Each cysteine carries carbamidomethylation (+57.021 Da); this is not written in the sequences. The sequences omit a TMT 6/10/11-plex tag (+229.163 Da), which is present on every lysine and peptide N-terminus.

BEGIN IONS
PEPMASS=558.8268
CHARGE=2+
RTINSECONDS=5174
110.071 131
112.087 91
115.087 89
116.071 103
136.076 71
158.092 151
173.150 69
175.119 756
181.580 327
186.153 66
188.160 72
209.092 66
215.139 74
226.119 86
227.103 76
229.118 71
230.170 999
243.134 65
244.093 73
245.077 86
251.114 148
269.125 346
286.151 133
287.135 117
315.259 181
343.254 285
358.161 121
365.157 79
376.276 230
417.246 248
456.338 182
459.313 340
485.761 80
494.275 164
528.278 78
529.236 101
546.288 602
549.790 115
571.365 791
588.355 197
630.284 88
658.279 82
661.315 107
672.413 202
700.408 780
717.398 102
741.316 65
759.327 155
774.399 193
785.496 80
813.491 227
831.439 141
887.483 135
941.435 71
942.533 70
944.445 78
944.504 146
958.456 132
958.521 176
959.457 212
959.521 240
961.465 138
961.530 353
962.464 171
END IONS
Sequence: LLDELER (fair, 65%) or IIDEIER (speculative, 35%)
Precursor neutral mass: 1115.639 Da
Explained peaks (best match): {"imm R-NH3": 112.087, "y1-NH3": 158.092, "y1": 175.119, "int(EL-CO)": 215.139, "int(LD)": 229.118, "whole tag": 230.170, "int(EL)": 243.134, "int(DE)": 245.077, "y2-H2O": 286.151, "y2-NH3": 287.135, "a1": 315.259, "b1": 343.254, "int(LDE)": 358.161, "y3": 417.246, "b2": 456.338, "y4-H2O": 528.278, "y4": 546.288, "b3": 571.365, "y5": 661.315, "a4": 672.413, "b4": 700.408, "y6": 774.399, "a5": 785.496, "b5": 813.491, "b6": 942.533}

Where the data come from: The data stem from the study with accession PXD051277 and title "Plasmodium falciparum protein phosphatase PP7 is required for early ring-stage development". The sample was obtained from Plasmodium falciparum 3D7. Sample details: strain: 3D7 DiCre PP7-HA:loxP; material: schizonts (saponin-lysed parasite pellet); medium: RPMI 1640 with Albumax II in human erythrocytes; extract: SMOAC phosphopeptide enrichment, basic reversed-phase fractionation; tmt channels: vehicle (DMSO) vs rapamycin-induced PP7 disruption, 5 each; fraction: fraction 4. Cleaved with trypsin. Instrument: Orbitrap Eclipse, HCD.